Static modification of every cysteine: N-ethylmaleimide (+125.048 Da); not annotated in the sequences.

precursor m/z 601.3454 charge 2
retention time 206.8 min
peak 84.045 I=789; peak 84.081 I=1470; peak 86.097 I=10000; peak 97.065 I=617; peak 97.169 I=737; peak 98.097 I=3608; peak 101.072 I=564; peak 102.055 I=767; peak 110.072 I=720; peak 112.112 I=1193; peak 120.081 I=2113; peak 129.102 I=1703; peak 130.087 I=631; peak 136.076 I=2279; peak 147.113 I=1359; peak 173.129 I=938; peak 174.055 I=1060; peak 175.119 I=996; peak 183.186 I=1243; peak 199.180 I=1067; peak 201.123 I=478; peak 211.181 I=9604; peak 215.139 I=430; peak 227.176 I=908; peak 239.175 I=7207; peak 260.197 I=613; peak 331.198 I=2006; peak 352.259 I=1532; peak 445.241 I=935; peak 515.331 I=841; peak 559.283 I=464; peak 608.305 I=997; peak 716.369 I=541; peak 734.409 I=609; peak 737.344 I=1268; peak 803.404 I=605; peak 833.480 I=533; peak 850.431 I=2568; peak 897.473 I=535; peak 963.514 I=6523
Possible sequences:
  (+26)-IVILEYNPSK (80%)
  another sequence or form (20%)
Neutral mass: 1200.676 Da
Fragment ions:
147.113,y1
331.198,y3
445.241,y4
608.305,y5
737.344,y6
850.431,y7
963.514,y8
239.175,b2
352.259,b3
129.102,y1-H2O
130.087,y1-NH3
112.112,a1
211.181,a2
199.180,int IL-CO
227.176,int IL
84.045,immonium E-H2O
84.081,immonium K-NH3
86.097,immonium L/I
102.055,immonium E
136.076,immonium Y

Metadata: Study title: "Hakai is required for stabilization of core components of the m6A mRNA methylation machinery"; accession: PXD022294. The sample material stems from Drosophila melanogaster. Conditions of this sample: strain: S2R+; material: cells; genotype: control knockdown (lacZ dsRNA). Proteolysis was carried out with trypsin. MS/MS on Q Exactive Plus, fragmentation by HCD.